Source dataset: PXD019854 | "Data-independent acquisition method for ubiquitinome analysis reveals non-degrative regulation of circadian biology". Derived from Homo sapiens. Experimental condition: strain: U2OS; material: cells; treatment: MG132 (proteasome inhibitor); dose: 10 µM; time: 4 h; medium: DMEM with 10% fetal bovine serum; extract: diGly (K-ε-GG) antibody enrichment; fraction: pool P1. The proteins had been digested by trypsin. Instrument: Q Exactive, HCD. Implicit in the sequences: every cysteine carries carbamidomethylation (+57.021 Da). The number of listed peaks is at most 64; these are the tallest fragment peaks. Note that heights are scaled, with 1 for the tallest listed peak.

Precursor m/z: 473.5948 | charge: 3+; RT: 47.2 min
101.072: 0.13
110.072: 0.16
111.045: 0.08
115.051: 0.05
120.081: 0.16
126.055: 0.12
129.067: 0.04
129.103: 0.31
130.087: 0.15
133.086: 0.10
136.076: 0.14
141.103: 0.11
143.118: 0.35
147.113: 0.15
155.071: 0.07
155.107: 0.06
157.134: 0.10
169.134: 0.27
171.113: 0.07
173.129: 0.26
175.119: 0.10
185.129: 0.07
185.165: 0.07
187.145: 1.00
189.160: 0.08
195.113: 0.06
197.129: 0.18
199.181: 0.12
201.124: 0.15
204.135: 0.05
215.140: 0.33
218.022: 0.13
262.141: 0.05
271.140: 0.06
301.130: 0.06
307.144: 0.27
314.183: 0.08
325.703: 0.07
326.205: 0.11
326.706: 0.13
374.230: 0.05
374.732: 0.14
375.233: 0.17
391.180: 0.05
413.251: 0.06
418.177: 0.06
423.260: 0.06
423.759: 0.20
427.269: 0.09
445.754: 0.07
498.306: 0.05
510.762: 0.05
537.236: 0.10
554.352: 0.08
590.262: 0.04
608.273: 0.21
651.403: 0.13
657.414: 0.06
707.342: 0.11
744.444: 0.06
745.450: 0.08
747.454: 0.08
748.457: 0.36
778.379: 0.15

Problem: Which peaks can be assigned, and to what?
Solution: 129.10 y1-H2O | 130.09 y1-NH3 | 147.11 y1 | 187.15 a2 | 197.13 b2-H2O | 215.14 b2 | 307.14 y2 | 413.25 internal K[GG]AV | 418.18 y3-H2O | 427.27 internal LAK[GG] | 498.31 internal LAK[GG]A | 510.76 y8 2+ | 537.24 y4 | 590.26 y5-H2O | 608.27 y5 | 707.34 y6 | 778.38 y7

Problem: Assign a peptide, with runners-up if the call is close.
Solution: TLLAK[GG]AVATECK
Certainty: 99%

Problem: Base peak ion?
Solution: The ion at m/z 187.145 is a2, corresponding to the first 2 residues (TL), charge 1+, minus CO.

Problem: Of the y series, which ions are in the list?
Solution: y1, y2, y4, y5, y6, y7 and y8.

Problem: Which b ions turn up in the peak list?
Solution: b2.

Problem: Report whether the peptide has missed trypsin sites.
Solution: No.